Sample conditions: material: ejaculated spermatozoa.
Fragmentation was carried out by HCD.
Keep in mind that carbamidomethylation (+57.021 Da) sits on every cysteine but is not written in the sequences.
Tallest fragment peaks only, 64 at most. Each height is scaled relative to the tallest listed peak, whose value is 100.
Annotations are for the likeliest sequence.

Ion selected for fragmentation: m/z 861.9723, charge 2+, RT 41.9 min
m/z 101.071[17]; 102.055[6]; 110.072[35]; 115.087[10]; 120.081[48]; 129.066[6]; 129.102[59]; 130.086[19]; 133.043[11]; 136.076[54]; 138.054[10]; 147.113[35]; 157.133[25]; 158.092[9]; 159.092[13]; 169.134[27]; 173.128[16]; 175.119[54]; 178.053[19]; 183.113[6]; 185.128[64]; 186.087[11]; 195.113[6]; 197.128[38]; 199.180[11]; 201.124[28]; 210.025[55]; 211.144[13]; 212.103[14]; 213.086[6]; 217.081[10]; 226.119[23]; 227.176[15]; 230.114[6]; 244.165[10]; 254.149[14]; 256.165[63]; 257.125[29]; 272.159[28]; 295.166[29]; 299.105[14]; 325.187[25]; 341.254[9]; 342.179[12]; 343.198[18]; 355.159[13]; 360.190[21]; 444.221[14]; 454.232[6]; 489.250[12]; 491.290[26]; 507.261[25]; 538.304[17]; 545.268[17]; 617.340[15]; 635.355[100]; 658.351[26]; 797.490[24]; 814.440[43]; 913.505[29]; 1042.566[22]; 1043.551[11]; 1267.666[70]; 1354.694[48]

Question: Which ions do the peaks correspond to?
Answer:
175.119: y1 +R
444.221: y4 +GPD
545.268: y5 +T
658.351: y6 +L
814.440: y8 +GV
913.505: y9 +V
1267.666: y12 +PQE
1354.694: y13 +S
185.128: b2 +LA
256.165: b3 +A
158.092: y1-17
157.133: a2
254.149: internal-AIS-18
272.159: internal-AIS
343.198: internal-AAIS
355.159: internal-PQE
454.232: internal-PQEV
101.071: Q immonium
102.055: E immonium

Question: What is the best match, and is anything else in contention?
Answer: LAAISPQEVGVLTGPDR (confident)

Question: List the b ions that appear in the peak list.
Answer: b2 and b3.